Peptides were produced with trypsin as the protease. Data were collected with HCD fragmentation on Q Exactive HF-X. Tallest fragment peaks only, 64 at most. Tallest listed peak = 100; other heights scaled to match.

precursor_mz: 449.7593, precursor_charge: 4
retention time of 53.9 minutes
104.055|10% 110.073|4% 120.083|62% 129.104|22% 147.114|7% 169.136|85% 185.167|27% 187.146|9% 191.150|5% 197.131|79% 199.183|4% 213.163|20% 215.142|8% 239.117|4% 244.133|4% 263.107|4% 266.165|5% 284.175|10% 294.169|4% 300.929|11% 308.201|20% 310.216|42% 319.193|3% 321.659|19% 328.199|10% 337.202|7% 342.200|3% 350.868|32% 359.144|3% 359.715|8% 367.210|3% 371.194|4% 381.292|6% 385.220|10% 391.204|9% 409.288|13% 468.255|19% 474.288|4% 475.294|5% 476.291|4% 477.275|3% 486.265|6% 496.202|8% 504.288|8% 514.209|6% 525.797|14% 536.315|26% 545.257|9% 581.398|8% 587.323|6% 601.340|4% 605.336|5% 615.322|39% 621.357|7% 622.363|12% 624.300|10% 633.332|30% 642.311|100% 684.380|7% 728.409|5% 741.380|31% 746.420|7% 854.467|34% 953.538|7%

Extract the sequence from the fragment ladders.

The neutral mass of the precursor (m/z 449.7593, 4+) is 1795.008 Da.

y series read C-terminus first; origin at water plus a proton (19.018):
y1 147.114: +128.096 = K
y2 284.175: +137.061 = H
y3 385.220: +101.045 = T
y4 545.257: +160.037 = C(+57.02)
y5 642.311: +97.054 = P
y6 741.380: +99.069 = V
y7 854.467: +113.087 = L/I
y8 953.538: +99.071 = V
From the final y ion to the full peptide (MH+): 842.48 = an open gap

The b series goes from the N-terminus, and its starting value is a proton (1.007):
b? 486.265: +485.258 = an open gap
b? 633.332: +147.067 = F
b? 746.420: +113.088 = L/I

Between the cleavages of b 746.420 and y 953.538, by the precursor mass: 97.06 = P

That gives [485.258 Da]FLPVLVPC[Carbamidomethyl]THK; these steps do not settle the rest. L = Leu or Ile.

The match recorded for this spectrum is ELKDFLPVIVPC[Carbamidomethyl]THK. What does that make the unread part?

ELKD accounts for the 485.258 gap (calc. 485.249).
Its calculated mass is 1794.970 Da, and the precursor gives 1795.008.

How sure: highly likely
Fragment matches:
ion	m/z
y1	147.114
y2	284.175
y3	385.220
y4	545.257
y5	642.311
y5++	321.659
y6	741.380
y6++	371.194
y7	854.467
y8	953.538
y8++	477.275
y9++	525.797
y9+++	350.868
b4	486.265
b5	633.332
b6	746.420
y1-H2O	129.104
y2-H2O	266.165
y3-H2O	367.210
y5-H2O	624.300
b4-H2O	468.255
b5-H2O	615.322
b6-H2O	728.409
a2	215.142
a5	605.336
internal PV-CO	169.136
internal VI-CO	185.167
internal PV	197.131
internal VI	213.163
internal TH	239.117
internal KD	244.133
internal DF	263.107
internal LPV	310.216
internal PC[Carbamidomethyl]T	359.144
internal KDF	391.204
internal PVIV	409.288
internal PC[Carbamidomethyl]TH	496.202
internal LKDF	504.288
imm H	110.073
imm F	120.083